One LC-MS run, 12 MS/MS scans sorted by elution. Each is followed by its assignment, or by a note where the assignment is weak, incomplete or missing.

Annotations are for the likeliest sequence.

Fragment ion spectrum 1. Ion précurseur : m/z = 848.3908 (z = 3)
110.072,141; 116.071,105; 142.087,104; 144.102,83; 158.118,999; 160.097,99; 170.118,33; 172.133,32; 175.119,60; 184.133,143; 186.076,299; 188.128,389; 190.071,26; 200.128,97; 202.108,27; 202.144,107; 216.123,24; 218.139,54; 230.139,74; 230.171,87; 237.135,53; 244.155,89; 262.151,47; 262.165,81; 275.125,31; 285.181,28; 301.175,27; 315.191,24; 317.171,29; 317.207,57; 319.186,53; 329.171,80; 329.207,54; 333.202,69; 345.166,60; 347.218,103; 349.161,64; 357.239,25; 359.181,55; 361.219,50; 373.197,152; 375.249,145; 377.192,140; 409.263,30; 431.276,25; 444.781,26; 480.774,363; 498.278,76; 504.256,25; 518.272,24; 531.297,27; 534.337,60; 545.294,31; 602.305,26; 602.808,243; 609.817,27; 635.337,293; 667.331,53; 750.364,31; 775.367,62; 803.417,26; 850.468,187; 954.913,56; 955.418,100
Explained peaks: no ion series assigned
Peptide call: not identified

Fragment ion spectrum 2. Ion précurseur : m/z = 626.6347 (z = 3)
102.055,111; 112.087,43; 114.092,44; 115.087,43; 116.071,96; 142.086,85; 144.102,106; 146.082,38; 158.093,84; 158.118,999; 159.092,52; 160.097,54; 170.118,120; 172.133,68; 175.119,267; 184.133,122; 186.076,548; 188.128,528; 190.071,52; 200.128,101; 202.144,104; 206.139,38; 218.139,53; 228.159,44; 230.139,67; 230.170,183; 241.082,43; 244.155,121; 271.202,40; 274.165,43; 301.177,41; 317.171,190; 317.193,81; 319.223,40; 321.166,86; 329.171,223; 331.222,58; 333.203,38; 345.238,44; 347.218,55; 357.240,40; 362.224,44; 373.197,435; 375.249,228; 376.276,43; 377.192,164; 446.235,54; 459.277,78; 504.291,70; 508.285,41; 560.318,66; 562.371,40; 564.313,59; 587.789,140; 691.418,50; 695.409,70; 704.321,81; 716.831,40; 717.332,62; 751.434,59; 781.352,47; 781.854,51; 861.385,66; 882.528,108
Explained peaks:
| m/z | ion |
|---|---|
| 175.119 | y1 +R |
| 317.193 | y3 +AA |
| 446.235 | y4 +E |
| 704.321 | y6 +EE |
| 331.222 | b1 +[+229.1629]-T |
| 459.277 | b2 +Q |
| 587.789 | b7(2+) |
| 716.831 | b9(2+) +EE |
| 781.352 | b10(2+) +E |
| 158.093 | y1-NH3 |
| 102.055 | immonium E |
| 112.087 | immonium R-NH3 |
| 159.092 | immonium W |
| 230.170 | cleaved tag |
| 717.332 | b9(2+)+i |
| 781.854 | b10(2+)+i |
Peptide call: [+229.1629]-TQWREEDEEEAAR
Match confidence: 65%
Other possibilities: something unlisted 35%

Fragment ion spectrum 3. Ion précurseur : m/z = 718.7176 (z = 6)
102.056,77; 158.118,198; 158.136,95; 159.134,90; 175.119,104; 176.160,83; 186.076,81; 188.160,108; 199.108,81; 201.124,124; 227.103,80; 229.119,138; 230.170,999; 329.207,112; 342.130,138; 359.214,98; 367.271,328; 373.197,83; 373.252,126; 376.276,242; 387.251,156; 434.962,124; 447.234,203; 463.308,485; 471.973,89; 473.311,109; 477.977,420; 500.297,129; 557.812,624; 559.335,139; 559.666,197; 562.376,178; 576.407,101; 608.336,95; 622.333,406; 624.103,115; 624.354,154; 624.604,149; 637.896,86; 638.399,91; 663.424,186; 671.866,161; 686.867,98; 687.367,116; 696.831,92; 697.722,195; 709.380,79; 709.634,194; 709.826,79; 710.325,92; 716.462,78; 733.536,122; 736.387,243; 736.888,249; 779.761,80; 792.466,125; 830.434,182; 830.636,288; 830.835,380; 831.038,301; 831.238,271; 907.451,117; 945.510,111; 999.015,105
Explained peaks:
| m/z | ion |
|---|---|
| 376.276 | y1 +K[+229.1629] |
| 733.536 | y2 +K[+229.1629] |
| 367.271 | y2(2+) |
| 473.311 | y4(2+) +PD |
| 434.962 | y5(3+) +K[+229.1629] |
| 716.462 | y6(2+) +E |
| 477.977 | y6(3+) |
| 559.335 | y8(3+) +ED |
| 945.510 | y16(3+) |
| 359.214 | b1 +[+229.1629]-E |
| 387.251 | b3(2+) +GK[+229.1629] |
| 500.297 | b5(2+) +PE |
| 557.812 | b6(2+) +D |
| 622.333 | b7(2+) +E |
| 671.866 | b8(2+) +V |
| 736.387 | b9(2+) +E |
| 342.130 | int(PED) |
| 102.056 | immonium E |
| 230.170 | cleaved tag |
| 559.666 | y8(3+)+i |
| 736.888 | b9(2+)+i |
Peptide call: [+229.1629]-EGK[+229.1629]PEDEVEPEDEEK[+229.1629]SDEDEK[+229.1629]PDK[+229.1629]K[+229.1629] via the M+2 peak
Match confidence: 99%
Calculated mass: 4304.2612 Da
Bonds covered: 13 of 24
Taxon: Mus musculus
Order taken from the database: G2-K3, P4-E5, P10-D17, E18-D19, P22-D23

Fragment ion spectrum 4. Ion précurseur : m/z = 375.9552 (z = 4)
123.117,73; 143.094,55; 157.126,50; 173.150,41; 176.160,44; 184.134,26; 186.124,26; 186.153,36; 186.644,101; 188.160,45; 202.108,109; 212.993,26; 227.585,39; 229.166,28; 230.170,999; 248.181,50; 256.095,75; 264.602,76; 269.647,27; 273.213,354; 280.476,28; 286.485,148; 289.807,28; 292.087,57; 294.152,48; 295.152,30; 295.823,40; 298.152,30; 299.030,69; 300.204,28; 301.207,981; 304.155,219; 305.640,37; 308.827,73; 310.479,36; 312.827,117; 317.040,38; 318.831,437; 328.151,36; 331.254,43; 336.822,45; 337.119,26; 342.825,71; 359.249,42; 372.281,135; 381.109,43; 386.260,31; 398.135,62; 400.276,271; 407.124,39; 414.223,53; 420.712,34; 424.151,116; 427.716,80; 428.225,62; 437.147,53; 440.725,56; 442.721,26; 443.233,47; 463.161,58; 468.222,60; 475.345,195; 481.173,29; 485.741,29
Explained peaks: no ion series assigned
Peptide call: no confident match

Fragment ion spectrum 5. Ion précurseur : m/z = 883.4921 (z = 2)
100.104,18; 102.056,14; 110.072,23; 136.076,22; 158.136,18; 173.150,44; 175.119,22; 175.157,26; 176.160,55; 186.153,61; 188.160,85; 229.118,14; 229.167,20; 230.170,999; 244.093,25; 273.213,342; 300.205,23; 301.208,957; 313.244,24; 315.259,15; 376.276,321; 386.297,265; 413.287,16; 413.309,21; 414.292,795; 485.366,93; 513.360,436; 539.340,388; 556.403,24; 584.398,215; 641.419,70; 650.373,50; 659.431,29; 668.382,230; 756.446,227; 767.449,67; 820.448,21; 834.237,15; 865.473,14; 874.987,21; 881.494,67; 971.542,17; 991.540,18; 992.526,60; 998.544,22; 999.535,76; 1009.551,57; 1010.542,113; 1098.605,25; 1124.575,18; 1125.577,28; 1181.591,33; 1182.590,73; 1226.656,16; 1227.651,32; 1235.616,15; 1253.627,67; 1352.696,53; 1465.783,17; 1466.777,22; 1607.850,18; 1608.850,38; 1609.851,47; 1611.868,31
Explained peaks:
| m/z | ion |
|---|---|
| 376.276 | y1 +K[+229.1629] |
| 539.340 | y2 +Y |
| 668.382 | y3 +E |
| 767.449 | y4 +V |
| 881.494 | y5 +N |
| 1010.542 | y6 +Q[+0.9840] |
| 1125.577 | y7 +D |
| 1182.590 | y8 +G |
| 1253.627 | y9 +A |
| 1352.696 | y10 +V |
| 1465.783 | y11 +I |
| 301.208 | b1 +[+229.1629]-A |
| 414.292 | b2 +I |
| 513.360 | b3 +V |
| 584.398 | b4 +A |
| 641.419 | b5 +G |
| 756.446 | b6 +D |
| 999.535 | b8 +Q[+0.9840]N |
| 1098.605 | b9 +V |
| 1227.651 | b10 +E |
| 650.373 | y3-H2O |
| 992.526 | y6-H2O |
| 1235.616 | y9-H2O |
| 273.213 | a1 |
| 386.297 | a2 |
| 485.366 | a3 |
| 556.403 | a4 |
| 971.542 | a8 |
| 874.987 | p-NH3(2+) |
| 229.118 | int(VE) |
| 244.093 | int(Q[+0.9840]N) |
| 102.056 | immonium E |
| 136.076 | immonium Y |
| 230.170 | cleaved tag |
| 1466.777 | y11+i |
Peptide call: [+229.1629]-AIVAGDQ[+0.9840]NVEYK[+229.1629]
Match confidence: 95%
Calculated mass: 1764.9664 Da
Bonds covered: 11 of 11
Taxon: Mus musculus
Order taken from the database: none

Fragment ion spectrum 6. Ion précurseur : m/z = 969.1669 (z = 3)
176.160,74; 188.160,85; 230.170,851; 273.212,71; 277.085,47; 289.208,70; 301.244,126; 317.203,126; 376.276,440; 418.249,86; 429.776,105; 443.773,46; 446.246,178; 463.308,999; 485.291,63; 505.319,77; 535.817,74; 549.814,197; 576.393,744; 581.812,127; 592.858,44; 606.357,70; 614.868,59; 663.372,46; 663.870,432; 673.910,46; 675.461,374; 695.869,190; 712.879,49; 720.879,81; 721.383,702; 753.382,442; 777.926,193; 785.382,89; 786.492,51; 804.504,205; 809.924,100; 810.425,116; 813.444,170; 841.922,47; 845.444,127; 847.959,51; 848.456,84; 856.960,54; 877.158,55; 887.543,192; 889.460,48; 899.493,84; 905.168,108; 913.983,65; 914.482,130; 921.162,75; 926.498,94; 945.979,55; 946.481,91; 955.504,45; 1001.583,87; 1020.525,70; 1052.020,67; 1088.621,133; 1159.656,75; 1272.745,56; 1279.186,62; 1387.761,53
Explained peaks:
| m/z | ion |
|---|---|
| 376.276 | y1 +K[+229.1629] |
| 463.308 | y2 +S |
| 576.393 | y3 +I |
| 675.461 | y4 +V |
| 804.504 | y5 +E |
| 317.203 | b1 +[+229.1629]-S |
| 446.246 | b2 +E |
| 785.382 | b9(2+) |
| 841.922 | b10(2+) +L |
| 786.492 | y5-H2O |
| 887.543 | y6-CH4SO |
| 1001.583 | y7-CH4SO |
| 1088.621 | y8-CH4SO |
| 1159.656 | y9-CH4SO |
| 1272.745 | y10-CH4SO |
| 1387.761 | y11-CH4SO |
| 289.208 | a1 |
| 418.249 | a2 |
| 230.170 | cleaved tag |
Peptide call: [+229.1629]-SEMK[+229.1629]M[+31.9898]EIDDLASNM[+15.9949]EVISK[+229.1629]
Match confidence: 50%
Other possibilities: [+229.1629]-SEM[+31.9898]K[+229.1629]MEIDDLASNM[+15.9949]EVISK[+229.1629] 35%; something unlisted 15%
The fragments leave the site open.
Taxon: Mus musculus

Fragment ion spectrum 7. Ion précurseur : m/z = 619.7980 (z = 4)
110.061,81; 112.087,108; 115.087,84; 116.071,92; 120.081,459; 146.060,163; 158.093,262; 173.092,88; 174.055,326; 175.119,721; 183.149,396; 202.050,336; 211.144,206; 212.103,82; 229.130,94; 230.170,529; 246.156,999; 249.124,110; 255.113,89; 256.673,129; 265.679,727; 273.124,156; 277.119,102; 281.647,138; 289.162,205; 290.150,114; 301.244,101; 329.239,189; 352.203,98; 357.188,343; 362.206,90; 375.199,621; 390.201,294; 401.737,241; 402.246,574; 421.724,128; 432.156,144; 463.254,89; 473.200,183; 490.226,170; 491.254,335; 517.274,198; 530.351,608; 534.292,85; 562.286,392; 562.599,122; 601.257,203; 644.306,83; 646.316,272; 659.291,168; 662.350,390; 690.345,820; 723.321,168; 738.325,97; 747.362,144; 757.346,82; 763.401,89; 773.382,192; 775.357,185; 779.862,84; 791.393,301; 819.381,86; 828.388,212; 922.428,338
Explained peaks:
| m/z | ion |
|---|---|
| 175.119 | y1 +R |
| 246.156 | y2 +A |
| 375.199 | y3 +E |
| 490.226 | y4 +D |
| 659.291 | y12(2+) |
| 738.325 | y14(2+) +AS |
| 390.201 | b1 +[+229.1629]-C[+57.0215] |
| 491.254 | b2 +T |
| 562.286 | b3 +A |
| 690.345 | b5 +GA |
| 791.393 | b6 +T |
| 158.093 | y1-NH3 |
| 229.130 | y2-NH3 |
| 357.188 | y3-H2O |
| 473.200 | y4-NH3 |
| 773.382 | b6-H2O |
| 362.206 | a1 |
| 463.254 | a2 |
| 534.292 | a3 |
| 662.350 | a5 |
| 763.401 | a6 |
| 112.087 | immonium R-NH3 |
| 230.170 | cleaved tag |
Peptide call: [+229.1629]-C[+57.0215]TAGATPLASPGLQPPAEDEAR + a calcium ion in place of two protons (+37.947 Da) (site open)
Match confidence: 90%
Taxon: Mus musculus

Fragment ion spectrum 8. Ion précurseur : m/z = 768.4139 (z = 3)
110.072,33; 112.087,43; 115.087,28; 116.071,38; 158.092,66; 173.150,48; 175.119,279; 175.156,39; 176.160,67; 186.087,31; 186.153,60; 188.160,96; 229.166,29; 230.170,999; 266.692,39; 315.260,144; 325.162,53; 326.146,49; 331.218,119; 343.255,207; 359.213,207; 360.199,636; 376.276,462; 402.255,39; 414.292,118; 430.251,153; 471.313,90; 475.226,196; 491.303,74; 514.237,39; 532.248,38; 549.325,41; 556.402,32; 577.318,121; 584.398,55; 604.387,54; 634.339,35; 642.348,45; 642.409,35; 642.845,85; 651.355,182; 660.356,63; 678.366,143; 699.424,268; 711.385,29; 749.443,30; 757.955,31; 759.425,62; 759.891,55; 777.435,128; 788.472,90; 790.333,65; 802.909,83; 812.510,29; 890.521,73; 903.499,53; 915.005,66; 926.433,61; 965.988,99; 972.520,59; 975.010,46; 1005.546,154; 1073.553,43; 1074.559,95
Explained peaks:
| m/z | ion |
|---|---|
| 175.119 | y1 +R |
| 360.199 | y3 +GQ |
| 475.226 | y4 +D |
| 790.333 | y7 +GE[+14.0157]D |
| 802.909 | y12(2+) |
| 343.255 | b1 +[+229.1629]-L |
| 414.292 | b2 +A |
| 471.313 | b3 +G |
| 584.398 | b4 +L |
| 699.424 | b5 +D |
| 812.510 | b6 +I |
| 642.409 | b8(2+) +NK[+229.1629] |
| 915.005 | b13(2+) |
| 972.520 | b14(2+) +D |
| 158.092 | y1-NH3 |
| 315.260 | a1 |
| 556.402 | a4 |
| 112.087 | immonium R-NH3 |
| 230.170 | cleaved tag |
Peptide call: [+229.1629]-LAGLDINK[+229.1629]TEGE[+14.0157]DDGQR
Match confidence: 70%
Other possibilities: [+229.1629]-LAGLDINK[+229.1629]TEGED[+14.0157]DGQR 15%; something unlisted 15%
The fragments leave the site open.
Taxon: Mus musculus

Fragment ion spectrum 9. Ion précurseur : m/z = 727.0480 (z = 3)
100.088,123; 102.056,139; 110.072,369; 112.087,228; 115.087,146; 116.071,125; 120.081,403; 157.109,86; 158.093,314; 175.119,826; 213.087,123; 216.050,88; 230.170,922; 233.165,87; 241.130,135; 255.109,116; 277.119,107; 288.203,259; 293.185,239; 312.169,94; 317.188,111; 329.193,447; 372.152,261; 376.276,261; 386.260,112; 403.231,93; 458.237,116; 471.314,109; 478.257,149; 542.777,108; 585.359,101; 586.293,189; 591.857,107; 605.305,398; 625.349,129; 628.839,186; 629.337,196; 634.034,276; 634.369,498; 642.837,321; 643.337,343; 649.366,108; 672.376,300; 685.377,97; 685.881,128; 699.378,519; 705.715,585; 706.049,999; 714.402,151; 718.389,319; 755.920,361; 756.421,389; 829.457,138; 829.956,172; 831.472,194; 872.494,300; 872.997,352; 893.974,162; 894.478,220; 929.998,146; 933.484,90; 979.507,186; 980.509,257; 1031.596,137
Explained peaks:
| m/z | ion |
|---|---|
| 175.119 | y1 +R |
| 478.257 | b5(2+) |
| 542.777 | b6(2+) +E |
| 586.293 | b7(2+) +S |
| 642.837 | b8(2+) +L |
| 699.378 | b9(2+) +L |
| 755.920 | b10(2+) +L |
| 829.457 | b11(2+) +F |
| 893.974 | b12(2+) +E |
| 157.109 | y1-H2O |
| 158.093 | y1-NH3 |
| 329.193 | y3-CH4SO |
| 458.237 | y4-CH4SO |
| 605.305 | y5-CH4SO |
| 718.389 | y6-CH4SO |
| 831.472 | y7-CH4SO |
| 1031.596 | y9-CH4SO |
| 705.715 | p-CH4SO(3+) |
| 102.056 | immonium E |
| 112.087 | immonium R-NH3 |
| 120.081 | immonium F |
| 230.170 | cleaved tag |
| 643.337 | b8(2+)+i |
| 706.049 | p-CH4SO(3+)+i |
| 756.421 | b10(2+)+i |
| 829.956 | b11(2+)+i |
| 894.478 | b12(2+)+i |
Peptide call: [+229.1629]-DRPK[+100.0160]EESLLLFEAM[+15.9949]R
Match confidence: 50%
Other possibilities: something unlisted 50%

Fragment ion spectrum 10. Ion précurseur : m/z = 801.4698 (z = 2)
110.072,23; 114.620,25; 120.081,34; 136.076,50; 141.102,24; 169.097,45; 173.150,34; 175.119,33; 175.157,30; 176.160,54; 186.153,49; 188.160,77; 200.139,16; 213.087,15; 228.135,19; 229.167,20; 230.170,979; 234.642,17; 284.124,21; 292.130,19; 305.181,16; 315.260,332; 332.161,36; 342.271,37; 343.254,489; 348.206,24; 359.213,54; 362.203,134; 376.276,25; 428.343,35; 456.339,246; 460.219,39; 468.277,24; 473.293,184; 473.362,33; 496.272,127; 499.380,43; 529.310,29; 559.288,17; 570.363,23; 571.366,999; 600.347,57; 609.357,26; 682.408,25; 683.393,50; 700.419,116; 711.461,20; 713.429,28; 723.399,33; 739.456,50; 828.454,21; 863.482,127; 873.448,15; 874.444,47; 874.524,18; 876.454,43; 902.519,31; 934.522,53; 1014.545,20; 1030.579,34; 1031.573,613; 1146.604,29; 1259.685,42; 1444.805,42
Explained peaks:
| m/z | ion |
|---|---|
| 376.276 | y1 +K[+229.1629] |
| 473.293 | y2 +D[-18.0106] |
| 700.419 | y4 +QV |
| 863.482 | y5 +Y |
| 934.522 | y6 +A |
| 1031.573 | y7 +P |
| 1146.604 | y8 +D |
| 1259.685 | y9 +L |
| 343.254 | b1 +[+229.1629]-I |
| 456.339 | b2 +L |
| 571.366 | b3 +D |
| 739.456 | b5 +PA |
| 902.519 | b6 +Y |
| 1030.579 | b7 +Q |
| 682.408 | y4-H2O |
| 683.393 | y4-NH3 |
| 1014.545 | y7-NH3 |
| 315.260 | a1 |
| 428.343 | a2 |
| 711.461 | a5 |
| 874.524 | a6 |
| 141.102 | int(PA-CO) |
| 169.097 | int(PA) |
| 200.139 | int(QV-CO) |
| 213.087 | int(DP) |
| 228.135 | int(QV) |
| 284.124 | int(DPA) |
| 292.130 | int(YQ) |
| 332.161 | int(PAY) |
| 460.219 | int(PAYQ) |
| 559.288 | int(PAYQV) |
| 136.076 | immonium Y |
| 230.170 | cleaved tag |
Peptide call: [+229.1629]-ILDPAYQVD[-18.0106]K[+229.1629]
Match confidence: 90%
Calculated mass: 1600.9230 Da
Bonds covered: 9 of 9
Taxon: Mus musculus
Order taken from the database: none

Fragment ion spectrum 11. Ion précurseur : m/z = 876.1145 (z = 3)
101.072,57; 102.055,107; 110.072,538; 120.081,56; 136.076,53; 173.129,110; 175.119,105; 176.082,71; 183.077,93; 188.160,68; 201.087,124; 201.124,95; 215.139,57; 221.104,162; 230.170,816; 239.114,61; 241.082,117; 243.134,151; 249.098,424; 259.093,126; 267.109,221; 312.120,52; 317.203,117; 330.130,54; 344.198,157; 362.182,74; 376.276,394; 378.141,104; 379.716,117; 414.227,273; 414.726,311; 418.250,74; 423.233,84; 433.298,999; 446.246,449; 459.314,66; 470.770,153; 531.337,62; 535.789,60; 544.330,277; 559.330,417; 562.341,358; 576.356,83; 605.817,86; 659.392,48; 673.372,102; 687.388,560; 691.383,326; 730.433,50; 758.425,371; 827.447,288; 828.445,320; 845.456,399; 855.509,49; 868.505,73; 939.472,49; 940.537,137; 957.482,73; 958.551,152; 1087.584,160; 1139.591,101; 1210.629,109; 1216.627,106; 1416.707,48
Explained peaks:
| m/z | ion |
|---|---|
| 376.276 | y1 +K[+229.1629] |
| 433.298 | y2 +G |
| 562.341 | y3 +E |
| 691.383 | y4 +E |
| 828.445 | y5 +H |
| 414.726 | y5(2+) |
| 957.482 | y6 +E |
| 535.789 | y7(2+) +L |
| 1139.591 | y8 +S[-18.0106] |
| 1210.629 | y9 +A |
| 605.817 | y9(2+) |
| 317.203 | b1 +[+229.1629]-S |
| 446.246 | b2 +E |
| 559.330 | b3 +L |
| 687.388 | b4 +Q |
| 758.425 | b5 +A |
| 845.456 | b6 +S |
| 958.551 | b7 +L |
| 1087.584 | b8 +E |
| 1216.627 | b9 +E |
| 1416.707 | b11 +AE |
| 544.330 | y3-H2O |
| 673.372 | y4-H2O |
| 939.472 | y6-H2O |
| 827.447 | b6-H2O |
| 940.537 | b7-H2O |
| 418.250 | a2 |
| 531.337 | a3 |
| 659.392 | a4 |
| 730.433 | a5 |
| 173.129 | int(SL-CO) |
| 183.077 | int(EA-H2O) |
| 201.087 | int(EA) |
| 201.124 | int(SL) |
| 215.139 | int(EL-CO) |
| 239.114 | int(EH-CO) |
| 241.082 | int(EE-H2O) |
| 243.134 | int(EL) |
| 249.098 | int(EH-H2O) |
| 259.093 | int(EE) |
| 267.109 | int(EH) |
| 312.120 | int(EEA-H2O) |
| 330.130 | int(EEA) |
| 101.072 | immonium Q |
| 102.055 | immonium E |
| 110.072 | immonium H |
| 230.170 | cleaved tag |
Peptide call: [+229.1629]-SELQASLEEAEAS[-18.0106]LEHEEGK[+229.1629]
Match confidence: 90%
Calculated mass: 2625.3175 Da
Bonds covered: 18 of 19
Taxon: Mus musculus
Order taken from the database: A10-E11

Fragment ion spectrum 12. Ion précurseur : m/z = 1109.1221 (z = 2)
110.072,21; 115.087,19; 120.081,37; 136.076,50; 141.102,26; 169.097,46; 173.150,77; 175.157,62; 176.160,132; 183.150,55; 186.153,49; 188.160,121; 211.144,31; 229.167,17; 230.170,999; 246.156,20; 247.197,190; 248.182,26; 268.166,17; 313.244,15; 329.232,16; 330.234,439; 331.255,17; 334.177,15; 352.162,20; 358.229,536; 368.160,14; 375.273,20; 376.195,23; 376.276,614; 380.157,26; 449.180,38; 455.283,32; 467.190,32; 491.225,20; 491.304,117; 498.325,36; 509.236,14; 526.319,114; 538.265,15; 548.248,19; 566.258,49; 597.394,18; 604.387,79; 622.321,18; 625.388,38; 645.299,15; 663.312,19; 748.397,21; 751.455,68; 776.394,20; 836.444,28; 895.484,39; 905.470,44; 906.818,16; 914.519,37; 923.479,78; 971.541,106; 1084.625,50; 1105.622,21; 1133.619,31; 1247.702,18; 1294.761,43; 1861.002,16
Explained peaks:
| m/z | ion |
|---|---|
| 376.276 | y1 +K[+229.1629] |
| 491.304 | y2 +D |
| 604.387 | y3 +I |
| 751.455 | y4 +F |
| 914.519 | y5 +Y |
| 971.541 | y6 +G |
| 1084.625 | y7 +L |
| 1294.761 | y9 +PI |
| 358.229 | b1 +[+229.1629]-Q |
| 455.283 | b2 +P |
| 526.319 | b3 +A |
| 625.388 | b4 +V |
| 836.444 | b7 +D[-18.0106]GG |
| 923.479 | b8 +S |
| 1133.619 | b10 +PI |
| 905.470 | b8-H2O |
| 330.234 | a1 |
| 498.325 | a3 |
| 597.394 | a4 |
| 895.484 | a8 |
| 1105.622 | a10 |
| 141.102 | int(PA-CO) |
| 169.097 | int(PA) |
| 183.150 | int(PI-CO) |
| 211.144 | int(PI) |
| 268.166 | int(PAV) |
| 334.177 | int(LGY) |
| 368.160 | int(GYF) |
| 120.081 | immonium F |
| 136.076 | immonium Y |
| 230.170 | cleaved tag |
Peptide call: [+229.1629]-QPAVD[-18.0106]GGSPILGYFIDK[+229.1629]
Match confidence: 80%
Other possibilities: something unlisted 20%

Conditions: The sample was prepared from Mus musculus. Sample conditions: strain: C57BL/6 background; material: tibialis anterior muscle; health: mixed: healthy and Duchenne muscular dystrophy models; time: 16 weeks of age; multiplexed genotypes: wild type, mdx, mdx52 (3 mice each); fraction: IEF fraction 29. Proteolysis was carried out with trypsin. The peptide ions were fragmented by HCD; the mass spectrometer was Q Exactive.